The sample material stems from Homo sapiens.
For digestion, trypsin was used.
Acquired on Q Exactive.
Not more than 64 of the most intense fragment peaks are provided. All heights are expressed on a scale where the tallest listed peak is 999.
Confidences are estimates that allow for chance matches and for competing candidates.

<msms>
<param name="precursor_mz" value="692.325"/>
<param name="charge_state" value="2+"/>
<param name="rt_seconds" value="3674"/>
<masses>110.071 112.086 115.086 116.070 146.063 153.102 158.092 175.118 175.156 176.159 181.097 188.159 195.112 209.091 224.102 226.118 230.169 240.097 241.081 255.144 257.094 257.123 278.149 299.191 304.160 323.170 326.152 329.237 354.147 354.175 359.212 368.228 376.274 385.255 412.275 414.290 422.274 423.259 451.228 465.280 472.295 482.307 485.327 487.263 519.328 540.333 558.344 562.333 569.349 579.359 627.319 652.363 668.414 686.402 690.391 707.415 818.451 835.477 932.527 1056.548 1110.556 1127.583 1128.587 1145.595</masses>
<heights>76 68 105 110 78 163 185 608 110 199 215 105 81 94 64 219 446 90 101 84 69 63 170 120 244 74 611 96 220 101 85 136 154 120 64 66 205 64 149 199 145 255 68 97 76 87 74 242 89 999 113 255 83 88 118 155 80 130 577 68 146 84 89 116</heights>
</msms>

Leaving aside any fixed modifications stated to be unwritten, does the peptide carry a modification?
Yes, the following: acetylation on the N-terminus and phosphorylation on T2.

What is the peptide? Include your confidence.
1. [Acetyl]-MT[Phospho]PPQQPPPLR | 90%

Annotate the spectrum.
579.359 = y5, 175.118 = y1, 932.527 = y8, 482.307 = y4, 562.333 = y5-NH3, 354.147 = b3-H3PO4, 465.280 = y4-NH3, 158.092 = y1-NH3, 707.415 = y6, 451.228 = internal PPQQ, 368.228 = y3-NH3, 835.477 = y7, 385.255 = y3, 690.391 = y6-NH3, 354.175 = internal PQQ, 818.451 = y7-NH3, 146.063 = a1, 323.170 = internal PPQ, 257.094 = b2-H3PO4, 112.086 = immonium R-NH3

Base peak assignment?
For m/z 579.359, the assignment is y5: the last 5 residues (PPPLR), charge 1+.

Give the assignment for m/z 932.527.
The ion y8 gives the peak at m/z 932.527; it corresponds to the last 8 residues (PQQPPPLR), charge 1+.